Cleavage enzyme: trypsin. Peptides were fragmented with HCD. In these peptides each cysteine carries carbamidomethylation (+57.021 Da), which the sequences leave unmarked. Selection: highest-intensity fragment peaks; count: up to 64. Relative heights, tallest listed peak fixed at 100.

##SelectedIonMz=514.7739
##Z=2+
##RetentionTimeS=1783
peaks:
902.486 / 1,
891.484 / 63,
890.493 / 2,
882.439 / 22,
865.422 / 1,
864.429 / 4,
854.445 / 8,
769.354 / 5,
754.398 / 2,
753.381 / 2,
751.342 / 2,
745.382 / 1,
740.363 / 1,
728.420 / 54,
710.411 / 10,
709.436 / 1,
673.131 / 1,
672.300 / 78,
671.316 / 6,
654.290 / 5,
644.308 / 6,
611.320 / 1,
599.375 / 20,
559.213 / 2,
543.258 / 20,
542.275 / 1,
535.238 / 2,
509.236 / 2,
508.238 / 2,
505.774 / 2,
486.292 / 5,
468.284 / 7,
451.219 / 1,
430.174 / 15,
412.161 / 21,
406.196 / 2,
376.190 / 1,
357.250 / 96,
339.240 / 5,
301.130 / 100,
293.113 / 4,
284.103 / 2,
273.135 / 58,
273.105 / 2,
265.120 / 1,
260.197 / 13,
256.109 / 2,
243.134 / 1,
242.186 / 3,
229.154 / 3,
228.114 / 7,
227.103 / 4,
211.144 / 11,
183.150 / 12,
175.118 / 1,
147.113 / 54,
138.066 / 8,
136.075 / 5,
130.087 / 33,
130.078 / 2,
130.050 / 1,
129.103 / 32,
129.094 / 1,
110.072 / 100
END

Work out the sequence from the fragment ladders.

A neutral mass of 1027.533 Da follows from the precursor at m/z 514.7739 with charge 2+.

y series read C-terminus first; origin at water plus a proton (19.018):
y1 147.113: +128.095 = K
y2 260.197: +113.084 = L/I
y3 357.250: +97.053 = P
y4 486.292: +129.042 = E
y5 599.375: +113.083 = L/I
y6 728.420: +129.045 = perhaps E
y7 891.484: +163.064 = Y
Whole peptide (MH+) minus the last y ion: 137.06 = H

The b-ion series, read from the N-terminus, with a start of 1.007 (one proton):
b2 301.130: +300.123 = perhaps H + Y, or N + W (order unknown)
b3 430.174: +129.044 = perhaps E
b4 543.258: +113.084 = L/I
b5 672.300: +129.042 = E
b6 769.354: +97.054 = P
b7 882.439: +113.085 = L/I
Gap between the last b ion and the whole peptide (MH+, less water): 128.09 = K

What the steps support is HY(129.044 Da)LEPLK; they leave the rest open. L stands for leucine or isoleucine, which have the same mass.

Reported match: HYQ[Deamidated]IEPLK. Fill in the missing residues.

129.044 Da is Q[Deamidated], whose residues add up to 129.043.
The peptide's calculated mass is 1027.534 Da.

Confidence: very strong, 99%
Ion assignments: 110.072 -> immonium H, 129.103 -> y1-H2O, 130.087 -> y1-NH3, 136.075 -> immonium Y, 147.113 -> y1, 183.150 -> int. PL-CO, 211.144 -> int. PL, 227.103 -> int. EP, 242.186 -> y2-H2O, 243.134 -> int. Q[Deamidated]I, 260.197 -> y2, 265.120 -> int. YQ[Deamidated]-CO, 273.135 -> a2, 293.113 -> int. YQ[Deamidated], 301.130 -> b2, 339.240 -> y3-H2O, 357.250 -> y3, 406.196 -> int. YQ[Deamidated]I, 412.161 -> b3-H2O, 430.174 -> b3, 468.284 -> y4-H2O, 486.292 -> y4, 505.774 -> precursor-H2O^2+, 535.238 -> int. YQ[Deamidated]IE, 543.258 -> b4, 599.375 -> y5, 644.308 -> a5, 654.290 -> b5-H2O, 672.300 -> b5, 710.411 -> y6-H2O, 728.420 -> y6, 751.342 -> b6-H2O, 769.354 -> b6, 854.445 -> a7, 864.429 -> b7-H2O, 882.439 -> b7, 891.484 -> y7